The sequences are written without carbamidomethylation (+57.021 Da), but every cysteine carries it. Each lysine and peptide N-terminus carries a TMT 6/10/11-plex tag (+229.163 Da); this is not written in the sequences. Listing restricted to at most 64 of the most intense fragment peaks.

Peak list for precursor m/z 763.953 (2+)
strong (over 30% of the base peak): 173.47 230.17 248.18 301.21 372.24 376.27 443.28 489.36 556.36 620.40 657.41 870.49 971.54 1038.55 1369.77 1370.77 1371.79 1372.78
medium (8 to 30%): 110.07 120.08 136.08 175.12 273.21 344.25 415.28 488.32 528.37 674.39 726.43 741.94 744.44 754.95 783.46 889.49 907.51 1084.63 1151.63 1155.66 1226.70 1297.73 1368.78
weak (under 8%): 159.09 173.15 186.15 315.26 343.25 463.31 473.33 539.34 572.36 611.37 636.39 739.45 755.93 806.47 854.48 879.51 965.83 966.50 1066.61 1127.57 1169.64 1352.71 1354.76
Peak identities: 136.08 [immonium Y], 230.17 [whole tag], 273.21 [a1], 301.21 [b1], 344.25 [a2], 372.24 [b2], 376.27 [y1], 415.28 [a3], 443.28 [b3], 489.36 [y2], 528.37 [a4], 556.36 [b4], 620.40 [y3], 657.41 [b5], 726.43 [b6-H2O], 744.44 [b6], 754.95 [precursor-H2O 2+], 783.46 [y4], 870.49 [y5], 879.51 [a7], 889.49 [b7-H2O], 907.51 [b7], 971.54 [y6], 1038.55 [b8], 1066.61 [y7-H2O], 1084.63 [y7], 1151.63 [b9], 1155.66 [y8], 1226.70 [y9]
Potential peptides: {"AAAITSYMIK": "near certain, 99%"}
Modifications: only the fixed ones; Formula: C64[13C]8H121N13[15N]2O18S; Calculated mass: 1525.8944 Da; Intensity explained: 63%; Bonds covered: 9 of 9; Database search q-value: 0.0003; Protein match: Protein disulfide-isomerase (CTHT_0067360, G0SGS2); Residues: 115-124; Taxon: Chaetomium thermophilum; Precursor neutral mass: 1525.891 Da

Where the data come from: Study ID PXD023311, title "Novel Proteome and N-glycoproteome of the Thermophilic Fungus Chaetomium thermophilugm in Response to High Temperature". The sample originates from Thermochaetoides thermophila. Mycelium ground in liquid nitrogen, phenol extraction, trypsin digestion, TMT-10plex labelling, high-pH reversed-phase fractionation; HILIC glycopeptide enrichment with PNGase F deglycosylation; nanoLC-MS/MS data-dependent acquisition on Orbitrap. Sample conditions: strain: CGMCC 3.17990; material: mycelium; medium: CCM medium; time: 3 days growth; temperature: 30, 50 and 55 °C mixed in one TMT set; fraction: 11. The peptides come from proteins digested with trypsin. Note that the data were acquired on Q Exactive Plus with HCD fragmentation.